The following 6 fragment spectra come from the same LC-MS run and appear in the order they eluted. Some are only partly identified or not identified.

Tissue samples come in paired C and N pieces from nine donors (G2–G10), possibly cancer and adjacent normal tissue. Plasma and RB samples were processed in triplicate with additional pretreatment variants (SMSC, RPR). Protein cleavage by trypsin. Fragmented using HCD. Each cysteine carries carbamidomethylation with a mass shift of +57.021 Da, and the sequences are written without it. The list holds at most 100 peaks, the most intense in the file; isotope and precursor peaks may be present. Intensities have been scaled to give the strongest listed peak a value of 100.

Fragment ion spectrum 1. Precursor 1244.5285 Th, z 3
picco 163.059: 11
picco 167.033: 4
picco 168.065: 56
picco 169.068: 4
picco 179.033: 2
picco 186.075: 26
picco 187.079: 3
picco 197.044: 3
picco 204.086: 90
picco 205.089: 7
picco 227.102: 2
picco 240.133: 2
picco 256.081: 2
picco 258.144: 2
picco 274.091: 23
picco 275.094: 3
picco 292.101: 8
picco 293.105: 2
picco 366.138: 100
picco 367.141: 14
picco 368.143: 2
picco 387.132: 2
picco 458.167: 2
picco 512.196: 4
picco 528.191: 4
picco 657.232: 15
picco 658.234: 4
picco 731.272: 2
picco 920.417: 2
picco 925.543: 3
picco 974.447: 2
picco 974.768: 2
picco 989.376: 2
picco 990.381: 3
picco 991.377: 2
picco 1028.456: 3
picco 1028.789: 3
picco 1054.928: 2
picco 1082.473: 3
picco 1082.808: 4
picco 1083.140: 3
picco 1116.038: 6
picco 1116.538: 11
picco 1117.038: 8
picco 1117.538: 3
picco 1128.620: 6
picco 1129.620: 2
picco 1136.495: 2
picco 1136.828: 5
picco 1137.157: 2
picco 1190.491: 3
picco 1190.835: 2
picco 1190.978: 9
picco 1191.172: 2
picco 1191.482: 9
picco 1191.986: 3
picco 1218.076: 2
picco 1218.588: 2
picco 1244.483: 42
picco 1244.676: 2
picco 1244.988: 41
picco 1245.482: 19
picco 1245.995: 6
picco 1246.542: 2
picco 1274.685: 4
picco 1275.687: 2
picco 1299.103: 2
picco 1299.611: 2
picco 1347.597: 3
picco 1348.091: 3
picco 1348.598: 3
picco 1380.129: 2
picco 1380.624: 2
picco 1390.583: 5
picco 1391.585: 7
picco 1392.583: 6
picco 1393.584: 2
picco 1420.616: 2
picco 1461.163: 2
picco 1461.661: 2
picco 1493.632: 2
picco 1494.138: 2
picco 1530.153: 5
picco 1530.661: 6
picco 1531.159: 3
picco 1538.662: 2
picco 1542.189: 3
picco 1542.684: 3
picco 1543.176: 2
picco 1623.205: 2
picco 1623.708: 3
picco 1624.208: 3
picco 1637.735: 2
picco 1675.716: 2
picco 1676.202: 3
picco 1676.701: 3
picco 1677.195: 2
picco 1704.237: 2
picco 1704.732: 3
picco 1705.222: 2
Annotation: nothing assigned
Candidate sequences: unknown
Neutral mass: 3730.564 Da

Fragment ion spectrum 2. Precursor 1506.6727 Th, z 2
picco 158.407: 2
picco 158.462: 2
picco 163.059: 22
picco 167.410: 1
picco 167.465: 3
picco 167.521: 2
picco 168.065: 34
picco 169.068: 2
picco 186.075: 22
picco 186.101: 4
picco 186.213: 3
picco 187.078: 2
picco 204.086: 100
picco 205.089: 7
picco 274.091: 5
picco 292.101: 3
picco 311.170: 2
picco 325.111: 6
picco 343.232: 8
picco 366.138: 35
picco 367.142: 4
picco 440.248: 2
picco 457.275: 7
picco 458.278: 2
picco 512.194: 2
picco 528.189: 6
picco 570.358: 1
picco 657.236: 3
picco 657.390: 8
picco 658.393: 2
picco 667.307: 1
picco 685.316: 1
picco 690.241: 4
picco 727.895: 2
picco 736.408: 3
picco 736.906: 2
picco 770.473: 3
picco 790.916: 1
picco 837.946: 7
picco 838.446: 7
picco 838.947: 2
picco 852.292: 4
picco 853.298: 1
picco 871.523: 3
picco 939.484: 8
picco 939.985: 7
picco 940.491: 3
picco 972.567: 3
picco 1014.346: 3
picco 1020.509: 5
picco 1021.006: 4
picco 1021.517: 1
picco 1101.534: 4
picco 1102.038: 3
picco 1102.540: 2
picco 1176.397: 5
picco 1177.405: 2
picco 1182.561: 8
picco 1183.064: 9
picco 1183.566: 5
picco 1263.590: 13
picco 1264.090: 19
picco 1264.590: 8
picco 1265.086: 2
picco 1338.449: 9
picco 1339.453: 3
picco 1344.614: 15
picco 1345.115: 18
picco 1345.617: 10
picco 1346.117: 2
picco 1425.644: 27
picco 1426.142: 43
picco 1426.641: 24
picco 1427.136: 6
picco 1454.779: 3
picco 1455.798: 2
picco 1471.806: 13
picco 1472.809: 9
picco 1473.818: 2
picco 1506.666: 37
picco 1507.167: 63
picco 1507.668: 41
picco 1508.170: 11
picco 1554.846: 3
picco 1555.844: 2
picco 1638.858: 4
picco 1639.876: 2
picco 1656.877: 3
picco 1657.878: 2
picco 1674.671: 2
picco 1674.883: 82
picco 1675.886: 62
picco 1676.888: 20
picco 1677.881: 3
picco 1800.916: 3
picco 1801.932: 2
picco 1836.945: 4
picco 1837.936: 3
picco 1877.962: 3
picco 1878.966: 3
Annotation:
343.232,y3 +PVK
457.275,y4 +N
570.358,y5 +I
657.390,y6 +S
770.473,y7 +L
871.523,y8 +T
972.567,y9 +T
440.248,y4-NH3
311.170,b3-H2O
685.316,b7-NH3
168.065,HexNAc-2H2O
186.075,HexNAc-H2O
204.086,HexNAc
366.138,HexHexNAc
528.189,Hex2HexNAc
736.408,Y0^2+
837.946,Y1^2+
939.484,Y2^2+
1020.509,Y3^2+
1101.534,Y4^2+
1182.561,Y5^2+
1471.806,Y0
1674.883,Y1
1877.962,Y2
1506.666,p^2+
169.068,HexNAc-2H2O 13C
187.078,HexNAc-H2O 13C
205.089,HexNAc 13C
367.142,HexHexNAc 13C
458.278,y4 13C
658.393,y6 13C
736.906,Y0^2+ 13C
838.446,Y1^2+ 13C
838.947,Y1^2+ 13C2
939.985,Y2^2+ 13C
940.491,Y2^2+ 13C2
1021.006,Y3^2+ 13C
1102.038,Y4^2+ 13C
1102.540,Y4^2+ 13C2
1183.064,Y5^2+ 13C
1183.566,Y5^2+ 13C2
1472.809,Y0 13C
1473.818,Y0 13C2
1507.167,p^2+ 13C
1507.668,p^2+ 13C2
1508.170,p^2+ 13C3
1675.886,Y1 13C
1676.888,Y1 13C2
1677.881,Y1 13C3
1878.966,Y2 13C
Candidate sequences: {"LSQGNTTLSINPVK, glycosylated (about 1541 Da of glycan, composition uncertain)": "highly likely"}
Neutral mass: 3011.331 Da

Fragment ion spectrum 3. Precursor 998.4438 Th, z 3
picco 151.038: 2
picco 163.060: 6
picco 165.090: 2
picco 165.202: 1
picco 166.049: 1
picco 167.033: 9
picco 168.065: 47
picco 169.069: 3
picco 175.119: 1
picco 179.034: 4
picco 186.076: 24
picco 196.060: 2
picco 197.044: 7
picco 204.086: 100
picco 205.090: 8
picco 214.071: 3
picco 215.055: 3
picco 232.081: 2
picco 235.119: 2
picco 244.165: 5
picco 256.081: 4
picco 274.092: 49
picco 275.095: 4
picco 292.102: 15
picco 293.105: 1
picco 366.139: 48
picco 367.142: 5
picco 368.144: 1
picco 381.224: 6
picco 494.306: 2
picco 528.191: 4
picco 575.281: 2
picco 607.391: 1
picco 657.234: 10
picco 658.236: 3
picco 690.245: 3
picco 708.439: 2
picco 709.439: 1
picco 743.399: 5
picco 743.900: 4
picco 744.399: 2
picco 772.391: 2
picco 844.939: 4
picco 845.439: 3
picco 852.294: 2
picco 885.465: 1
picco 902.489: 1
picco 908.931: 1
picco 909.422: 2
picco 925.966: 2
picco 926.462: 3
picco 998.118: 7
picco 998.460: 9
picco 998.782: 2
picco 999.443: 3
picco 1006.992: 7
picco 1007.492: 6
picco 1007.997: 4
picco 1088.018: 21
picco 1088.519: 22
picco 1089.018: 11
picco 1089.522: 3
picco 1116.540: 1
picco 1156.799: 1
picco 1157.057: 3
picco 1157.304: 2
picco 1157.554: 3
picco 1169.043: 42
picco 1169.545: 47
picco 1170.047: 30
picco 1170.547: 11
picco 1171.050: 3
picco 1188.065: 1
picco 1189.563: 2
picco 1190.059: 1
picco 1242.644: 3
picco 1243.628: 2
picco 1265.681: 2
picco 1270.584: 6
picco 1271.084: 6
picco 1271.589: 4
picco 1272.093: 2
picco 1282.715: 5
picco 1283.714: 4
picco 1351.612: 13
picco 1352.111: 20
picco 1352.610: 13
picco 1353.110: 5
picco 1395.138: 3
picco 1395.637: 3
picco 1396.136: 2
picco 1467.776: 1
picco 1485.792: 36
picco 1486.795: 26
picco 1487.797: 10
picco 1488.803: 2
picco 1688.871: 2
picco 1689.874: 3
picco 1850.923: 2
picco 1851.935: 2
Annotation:
244.165,y2 +PK
381.224,y3 +H
494.306,y4 +I
607.391,y5 +L
708.439,y6 +T
575.281,b5
902.489,b8 +TLI
772.391,b7-NH3
885.465,b8-NH3
168.065,HexNAc-2H2O
186.076,HexNAc-H2O
204.086,HexNAc
274.092,NeuAc-H2O
292.102,NeuAc
366.139,HexHexNAc
528.191,Hex2HexNAc
657.234,HexHexNAcNeuAc
743.399,Y1^2+
844.939,Y2^2+
925.966,Y3^2+
1006.992,Y4^2+
1088.018,Y5^2+
1282.715,Y0
1485.792,Y1
1688.871,Y2
1850.923,Y3
235.119,internal HP
169.069,HexNAc-2H2O 13C
205.090,HexNAc 13C
275.095,NeuAc-H2O 13C
293.105,NeuAc 13C
367.142,HexHexNAc 13C
368.144,HexHexNAc 13C2
658.236,HexHexNAcNeuAc 13C
709.439,y6 13C
743.900,Y1^2+ 13C
744.399,Y1^2+ 13C2
845.439,Y2^2+ 13C
926.462,Y3^2+ 13C
1007.492,Y4^2+ 13C
1007.997,Y4^2+ 13C2
1088.519,Y5^2+ 13C
1089.018,Y5^2+ 13C2
1089.522,Y5^2+ 13C3
1283.714,Y0 13C
1486.795,Y1 13C
1487.797,Y1 13C2
1488.803,Y1 13C3
1689.874,Y2 13C
1851.935,Y3 13C
Candidate sequences: {"AEFN[+1710.5977]ITLIHPK": "highly likely"}
Calculated monoisotopic mass: 2992.3058 Da
Neutral mass: 2992.310 Da

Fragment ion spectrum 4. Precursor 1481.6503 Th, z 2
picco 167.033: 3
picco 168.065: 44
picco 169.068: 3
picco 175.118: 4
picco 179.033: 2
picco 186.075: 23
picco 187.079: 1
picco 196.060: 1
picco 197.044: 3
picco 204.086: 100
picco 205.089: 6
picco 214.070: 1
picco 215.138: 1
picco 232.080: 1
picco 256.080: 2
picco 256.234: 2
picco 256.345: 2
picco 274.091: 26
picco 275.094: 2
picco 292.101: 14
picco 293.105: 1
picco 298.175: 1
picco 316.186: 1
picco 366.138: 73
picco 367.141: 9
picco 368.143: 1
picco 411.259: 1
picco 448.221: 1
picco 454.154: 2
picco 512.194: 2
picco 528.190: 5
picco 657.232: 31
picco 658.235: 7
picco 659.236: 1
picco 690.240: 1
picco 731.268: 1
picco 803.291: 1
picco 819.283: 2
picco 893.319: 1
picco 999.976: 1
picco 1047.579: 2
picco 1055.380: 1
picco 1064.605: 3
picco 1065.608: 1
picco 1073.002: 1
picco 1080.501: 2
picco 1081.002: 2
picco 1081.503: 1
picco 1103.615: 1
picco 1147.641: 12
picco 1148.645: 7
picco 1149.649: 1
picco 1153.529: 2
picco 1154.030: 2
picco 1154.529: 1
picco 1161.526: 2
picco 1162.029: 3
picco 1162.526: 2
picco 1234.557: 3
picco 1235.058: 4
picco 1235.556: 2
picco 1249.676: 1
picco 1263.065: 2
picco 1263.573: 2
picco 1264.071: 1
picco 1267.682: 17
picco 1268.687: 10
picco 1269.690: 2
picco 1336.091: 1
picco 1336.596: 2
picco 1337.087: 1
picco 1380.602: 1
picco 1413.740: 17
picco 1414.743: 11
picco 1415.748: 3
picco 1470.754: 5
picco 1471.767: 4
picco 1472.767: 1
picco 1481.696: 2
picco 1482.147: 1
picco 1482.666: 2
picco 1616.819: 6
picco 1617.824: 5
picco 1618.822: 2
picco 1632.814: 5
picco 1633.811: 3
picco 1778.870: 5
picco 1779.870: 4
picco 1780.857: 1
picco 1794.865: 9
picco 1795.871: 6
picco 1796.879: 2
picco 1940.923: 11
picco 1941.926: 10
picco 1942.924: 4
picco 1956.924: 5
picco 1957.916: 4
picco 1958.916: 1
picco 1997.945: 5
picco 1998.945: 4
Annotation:
175.118,y1 +R
215.138,b2 +TL
316.186,b3 +T
298.175,b3-H2O
411.259,b4-H2O
168.065,HexNAc-2H2O
186.075,HexNAc-H2O
204.086,HexNAc
274.091,NeuAc-H2O
292.101,NeuAc
366.138,HexHexNAc
512.194,HexHexNAcFuc
528.190,Hex2HexNAc
657.232,HexHexNAcNeuAc
1064.605,Y0
1267.682,Y1
1413.740,Y1+Fuc
1470.754,Y2
1616.819,Y2+Fuc
1632.814,Y3
1794.865,Y4
1956.924,Y5
169.068,HexNAc-2H2O 13C
187.079,HexNAc-H2O 13C
205.089,HexNAc 13C
275.094,NeuAc-H2O 13C
293.105,NeuAc 13C
367.141,HexHexNAc 13C
368.143,HexHexNAc 13C2
658.235,HexHexNAcNeuAc 13C
659.236,HexHexNAcNeuAc 13C2
1065.608,Y0 13C
1268.687,Y1 13C
1269.690,Y1 13C2
1414.743,Y1+Fuc 13C
1415.748,Y1+Fuc 13C2
1471.767,Y2 13C
1472.767,Y2 13C2
1617.824,Y2+Fuc 13C
1618.822,Y2+Fuc 13C2
1633.811,Y3 13C
1795.871,Y4 13C
1796.879,Y4 13C2
1957.916,Y5 13C
1958.916,Y5 13C2
Candidate sequences: {"TLTLFN[+1897.6821]VTR": "highly likely"}
Calculated monoisotopic mass: 2961.2847 Da
Neutral mass: 2961.286 Da

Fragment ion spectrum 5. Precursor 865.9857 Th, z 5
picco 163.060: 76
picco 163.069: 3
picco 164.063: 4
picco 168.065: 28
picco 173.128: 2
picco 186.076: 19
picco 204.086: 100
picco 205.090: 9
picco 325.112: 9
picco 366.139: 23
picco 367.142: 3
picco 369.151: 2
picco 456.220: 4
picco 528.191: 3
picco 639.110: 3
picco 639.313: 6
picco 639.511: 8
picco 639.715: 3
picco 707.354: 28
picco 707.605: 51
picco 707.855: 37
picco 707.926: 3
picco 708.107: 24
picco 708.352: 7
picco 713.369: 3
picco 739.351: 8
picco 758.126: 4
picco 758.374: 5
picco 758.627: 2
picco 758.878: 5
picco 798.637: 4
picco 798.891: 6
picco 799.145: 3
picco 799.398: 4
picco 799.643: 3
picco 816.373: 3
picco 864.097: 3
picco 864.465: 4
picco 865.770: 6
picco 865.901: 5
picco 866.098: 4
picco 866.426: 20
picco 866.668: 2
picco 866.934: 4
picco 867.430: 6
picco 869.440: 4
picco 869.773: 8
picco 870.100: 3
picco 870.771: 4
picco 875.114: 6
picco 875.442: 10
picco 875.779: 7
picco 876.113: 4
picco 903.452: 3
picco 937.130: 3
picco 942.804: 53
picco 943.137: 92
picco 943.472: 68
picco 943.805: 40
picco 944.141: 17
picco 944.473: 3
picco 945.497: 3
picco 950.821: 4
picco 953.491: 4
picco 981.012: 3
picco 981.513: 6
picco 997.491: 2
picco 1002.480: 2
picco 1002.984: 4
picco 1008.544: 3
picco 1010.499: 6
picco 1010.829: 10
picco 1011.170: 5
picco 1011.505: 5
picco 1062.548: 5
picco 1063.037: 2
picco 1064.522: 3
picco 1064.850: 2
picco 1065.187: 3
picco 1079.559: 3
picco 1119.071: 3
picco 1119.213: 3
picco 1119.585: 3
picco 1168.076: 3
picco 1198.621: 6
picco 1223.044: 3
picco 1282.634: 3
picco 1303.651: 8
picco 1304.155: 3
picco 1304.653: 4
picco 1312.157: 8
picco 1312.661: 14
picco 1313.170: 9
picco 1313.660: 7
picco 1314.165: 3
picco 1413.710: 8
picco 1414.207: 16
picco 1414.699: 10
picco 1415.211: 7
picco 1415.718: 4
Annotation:
456.220,y4
739.351,y6 +PW
1008.544,y9 +GVL
1079.559,y10 +A
945.497,y16^2+
981.012,y17^2+ +A
1062.548,y18^2+ +Y
1119.071,y19^2+ +L
1010.499,b9
1198.621,y11-H2O
798.891,y14-NH3^2+
369.151,b4-H2O
168.065,HexNAc-2H2O
186.076,HexNAc-H2O
204.086,HexNAc
366.139,HexHexNAc
528.191,Hex2HexNAc
639.110,Y3^5+
707.354,Y1^4+
758.126,Y2^4+
798.637,Y3^4+
875.114,Y0^3+
942.804,Y1^3+
1064.522,Y3^3+
1312.157,Y0^2+
1413.710,Y1^2+
205.090,HexNAc 13C
367.142,HexHexNAc 13C
639.313,Y3^5+ 13C
639.511,Y3^5+ 13C2
639.715,Y3^5+ 13C3
707.605,Y1^4+ 13C
707.855,Y1^4+ 13C2
708.107,Y1^4+ 13C3
758.374,Y2^4+ 13C
758.627,Y2^4+ 13C2
758.878,Y2^4+ 13C3
799.398,y14-NH3^2+ 13C
875.442,Y0^3+ 13C
875.779,Y0^3+ 13C2
876.113,Y0^3+ 13C3
943.137,Y1^3+ 13C
943.472,Y1^3+ 13C2
943.805,Y1^3+ 13C3
981.513,y17^2+ 13C
1011.505,b9 13C
1064.850,Y3^3+ 13C
1065.187,Y3^3+ 13C2
1312.661,Y0^2+ 13C
1313.170,Y0^2+ 13C2
1414.207,Y1^2+ 13C
1414.699,Y1^2+ 13C2
1415.211,Y1^2+ 13C3
Candidate sequences: {"NN[+1702.5813]GTLYAYIFLHHAGVLPWHDGK": "highly likely"}
Calculated monoisotopic mass: 4324.8945 Da
Neutral mass: 4324.892 Da

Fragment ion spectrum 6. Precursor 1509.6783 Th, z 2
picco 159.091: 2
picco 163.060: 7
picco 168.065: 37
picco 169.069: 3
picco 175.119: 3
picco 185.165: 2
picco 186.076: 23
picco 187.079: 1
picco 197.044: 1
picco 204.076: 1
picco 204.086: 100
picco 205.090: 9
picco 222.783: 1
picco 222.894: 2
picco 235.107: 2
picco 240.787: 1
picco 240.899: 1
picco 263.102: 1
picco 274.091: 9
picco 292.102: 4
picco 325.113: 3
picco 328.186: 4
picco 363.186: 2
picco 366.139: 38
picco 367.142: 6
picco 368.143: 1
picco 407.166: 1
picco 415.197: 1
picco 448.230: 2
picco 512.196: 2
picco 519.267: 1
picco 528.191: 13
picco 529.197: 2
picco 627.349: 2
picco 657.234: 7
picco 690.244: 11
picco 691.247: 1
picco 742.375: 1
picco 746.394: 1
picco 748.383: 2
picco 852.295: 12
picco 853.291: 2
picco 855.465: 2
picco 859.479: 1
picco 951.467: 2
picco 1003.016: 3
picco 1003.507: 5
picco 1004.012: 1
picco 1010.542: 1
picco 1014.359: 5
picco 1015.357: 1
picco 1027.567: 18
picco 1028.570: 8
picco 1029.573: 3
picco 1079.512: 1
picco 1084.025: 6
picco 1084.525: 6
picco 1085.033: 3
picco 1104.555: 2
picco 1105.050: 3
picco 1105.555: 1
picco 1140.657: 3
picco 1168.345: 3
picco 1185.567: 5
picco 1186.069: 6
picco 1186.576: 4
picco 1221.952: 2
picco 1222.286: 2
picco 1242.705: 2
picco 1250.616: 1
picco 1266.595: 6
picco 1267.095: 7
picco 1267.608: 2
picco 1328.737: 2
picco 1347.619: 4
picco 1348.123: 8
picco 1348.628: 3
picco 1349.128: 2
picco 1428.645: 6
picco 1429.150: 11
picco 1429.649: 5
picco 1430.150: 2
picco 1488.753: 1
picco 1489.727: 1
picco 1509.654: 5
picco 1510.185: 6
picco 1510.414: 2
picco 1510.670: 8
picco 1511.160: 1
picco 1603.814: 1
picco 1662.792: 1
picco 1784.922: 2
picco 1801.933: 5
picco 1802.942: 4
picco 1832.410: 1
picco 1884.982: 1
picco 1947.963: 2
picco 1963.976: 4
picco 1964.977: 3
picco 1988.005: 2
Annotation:
175.119,y1 +R
448.230,y3 +SW
519.267,y4 +A
746.394,y6 +NL
859.479,y7 +L
1027.567,y9 +PA
1140.657,y10 +L
1328.737,y12 +ST
1488.753,y13 +C
263.102,b2 +DF
1010.542,y9-NH3
235.107,a2
168.065,HexNAc-2H2O
186.076,HexNAc-H2O
204.086,HexNAc
366.139,HexHexNAc
528.191,Hex2HexNAc
1084.025,Y1^2+
1185.567,Y2^2+
1266.595,Y3^2+
1347.619,Y4^2+
1428.645,Y5^2+
1963.976,Y0
159.091,imm W
169.069,HexNAc-2H2O 13C
187.079,HexNAc-H2O 13C
205.090,HexNAc 13C
367.142,HexHexNAc 13C
368.143,HexHexNAc 13C2
529.197,Hex2HexNAc 13C
1028.570,y9 13C
1029.573,y9 13C2
1084.525,Y1^2+ 13C
1085.033,Y1^2+ 13C2
1186.069,Y2^2+ 13C
1186.576,Y2^2+ 13C2
1267.095,Y3^2+ 13C
1267.608,Y3^2+ 13C2
1348.123,Y4^2+ 13C
1348.628,Y4^2+ 13C2
1349.128,Y4^2+ 13C3
1429.150,Y5^2+ 13C
1429.649,Y5^2+ 13C2
1430.150,Y5^2+ 13C3
1964.977,Y0 13C
Candidate sequences: {"DFVNCSTLPALNLASWR plus an N-glycan near 1054 Da; its composition is open": "highly likely"}
Neutral mass: 3017.342 Da